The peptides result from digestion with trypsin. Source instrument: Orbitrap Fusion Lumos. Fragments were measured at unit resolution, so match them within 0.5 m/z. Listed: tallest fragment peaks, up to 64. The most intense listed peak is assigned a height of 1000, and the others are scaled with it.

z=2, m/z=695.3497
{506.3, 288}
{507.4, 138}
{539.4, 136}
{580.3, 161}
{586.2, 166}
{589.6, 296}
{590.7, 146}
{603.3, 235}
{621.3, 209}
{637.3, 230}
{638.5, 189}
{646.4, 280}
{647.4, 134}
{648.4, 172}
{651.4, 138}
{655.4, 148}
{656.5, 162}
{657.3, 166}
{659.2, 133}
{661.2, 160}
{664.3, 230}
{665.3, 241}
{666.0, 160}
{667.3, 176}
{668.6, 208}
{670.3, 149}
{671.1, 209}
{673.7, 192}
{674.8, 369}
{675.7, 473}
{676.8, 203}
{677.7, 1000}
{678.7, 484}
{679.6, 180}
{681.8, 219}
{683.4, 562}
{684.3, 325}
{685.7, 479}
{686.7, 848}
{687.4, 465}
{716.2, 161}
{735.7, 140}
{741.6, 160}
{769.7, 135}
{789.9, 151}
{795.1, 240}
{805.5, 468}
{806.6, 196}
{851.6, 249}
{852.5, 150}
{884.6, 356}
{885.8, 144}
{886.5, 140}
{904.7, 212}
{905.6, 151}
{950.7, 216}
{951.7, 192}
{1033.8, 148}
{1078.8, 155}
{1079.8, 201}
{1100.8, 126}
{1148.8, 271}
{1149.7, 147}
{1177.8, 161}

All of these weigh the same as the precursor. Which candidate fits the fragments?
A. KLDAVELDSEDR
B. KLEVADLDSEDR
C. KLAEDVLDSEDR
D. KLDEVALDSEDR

Chosen: D (KLDEVALDSEDR). Matching b and y ions: 8 for A, 7 for B, 8 for C and 10 for D.

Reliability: firm
Explained peaks:
686.7  p-H2O++
805.5  y7
884.6  b8
506.3  y4
1148.8  y10
904.7  y8
621.3  y5
806.6  y7 iso1
656.5  b6
905.6  y8 iso1
1149.7  y10 iso1
886.5  y8-H2O